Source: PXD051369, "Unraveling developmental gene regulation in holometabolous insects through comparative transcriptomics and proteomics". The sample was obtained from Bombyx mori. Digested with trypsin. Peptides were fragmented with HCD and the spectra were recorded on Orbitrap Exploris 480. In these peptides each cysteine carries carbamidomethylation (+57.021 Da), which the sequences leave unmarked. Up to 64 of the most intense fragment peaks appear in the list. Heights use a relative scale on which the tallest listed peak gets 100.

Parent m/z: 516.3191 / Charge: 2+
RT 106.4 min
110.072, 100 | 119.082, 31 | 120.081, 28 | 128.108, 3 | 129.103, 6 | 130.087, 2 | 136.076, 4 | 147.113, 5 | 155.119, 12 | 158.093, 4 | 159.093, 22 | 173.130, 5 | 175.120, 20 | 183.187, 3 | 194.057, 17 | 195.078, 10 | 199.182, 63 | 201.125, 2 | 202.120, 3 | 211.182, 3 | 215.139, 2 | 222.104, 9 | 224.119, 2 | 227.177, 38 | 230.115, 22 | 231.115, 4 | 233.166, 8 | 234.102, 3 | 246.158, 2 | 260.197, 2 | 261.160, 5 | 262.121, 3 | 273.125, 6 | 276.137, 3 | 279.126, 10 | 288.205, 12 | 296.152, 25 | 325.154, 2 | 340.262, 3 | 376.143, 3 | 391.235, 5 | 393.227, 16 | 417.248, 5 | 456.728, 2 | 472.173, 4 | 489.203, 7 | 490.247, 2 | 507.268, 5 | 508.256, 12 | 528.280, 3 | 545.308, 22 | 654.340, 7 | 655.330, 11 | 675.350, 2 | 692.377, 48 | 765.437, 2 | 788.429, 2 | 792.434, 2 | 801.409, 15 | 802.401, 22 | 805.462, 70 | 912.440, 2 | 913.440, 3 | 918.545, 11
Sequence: LLLFQELR (confidence 0.99)
Theoretical neutral mass: 1030.6175 Da | Mass error: +5.9 ppm | Explained intensity: 44% | Bonds covered: 7 of 7 | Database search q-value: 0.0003 | Protein match: Similar to poly(A)-specific ribonuclease, PARN (100301509, B9X256) | Protein positions: 194-201 | Order not shown by the fragments: none
Fragment assignments:
m/z 120.081: immonium F
m/z 158.093: y1-NH3
m/z 175.120: y1
m/z 199.182: a2
m/z 227.177: b2
m/z 233.166: internal-LF-CO
m/z 261.160: internal-LF
m/z 276.137: internal-FQ
m/z 288.205: y2
m/z 340.262: b3
m/z 417.248: y3
m/z 528.280: y4-NH3
m/z 545.308: y4
m/z 675.350: y5-NH3
m/z 692.377: y5
m/z 788.429: y6-NH3
m/z 805.462: y6
m/z 918.545: y7